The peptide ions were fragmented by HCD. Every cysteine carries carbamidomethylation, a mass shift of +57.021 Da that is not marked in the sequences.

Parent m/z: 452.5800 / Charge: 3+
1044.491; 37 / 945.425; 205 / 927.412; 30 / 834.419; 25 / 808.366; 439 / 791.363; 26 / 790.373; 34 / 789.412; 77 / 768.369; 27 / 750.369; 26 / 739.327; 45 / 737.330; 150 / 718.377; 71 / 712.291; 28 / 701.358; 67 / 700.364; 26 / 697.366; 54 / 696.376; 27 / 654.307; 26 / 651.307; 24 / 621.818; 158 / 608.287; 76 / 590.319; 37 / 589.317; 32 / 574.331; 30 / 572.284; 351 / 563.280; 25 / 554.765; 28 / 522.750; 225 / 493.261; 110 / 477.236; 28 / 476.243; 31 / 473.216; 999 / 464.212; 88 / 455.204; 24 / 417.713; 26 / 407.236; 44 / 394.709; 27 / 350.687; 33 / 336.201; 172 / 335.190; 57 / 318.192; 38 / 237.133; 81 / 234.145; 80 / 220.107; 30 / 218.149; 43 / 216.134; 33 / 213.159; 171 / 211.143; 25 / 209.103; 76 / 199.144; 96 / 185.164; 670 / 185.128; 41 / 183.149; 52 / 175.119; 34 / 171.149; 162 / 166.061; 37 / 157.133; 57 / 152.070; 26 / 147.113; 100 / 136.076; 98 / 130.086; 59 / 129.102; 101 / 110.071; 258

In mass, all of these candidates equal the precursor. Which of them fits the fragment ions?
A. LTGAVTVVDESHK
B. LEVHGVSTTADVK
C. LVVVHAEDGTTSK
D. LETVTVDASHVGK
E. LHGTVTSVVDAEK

Candidate C. Per candidate, the matched b and y ions number 2 for A, 2 for B, 14 for C, 2 for D and 3 for E.

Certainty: probable
Peak identities: 110.07: Imm-H | 129.10: y1-H2O | 130.09: y1-NH3 | 147.11: y1 | 171.15: internal VV-CO | 185.16: a2 | 199.14: internal VV | 209.10: internal HA | 213.16: b2 | 216.13: y2-H2O | 234.15: y2 | 237.13: internal VH | 335.19: y3 | 336.20: internal VVH | 407.24: internal VVHA | 464.21: y9-H2O++ | 473.22: y9++ | 493.26: y5 | 522.75: y10++ | 563.28: y11-H2O++ | 572.28: y11++ | 608.29: y6 | 621.82: y12++ | 737.33: y7 | 808.37: y8 | 927.41: y9-H2O | 945.43: y9 | 1044.49: y10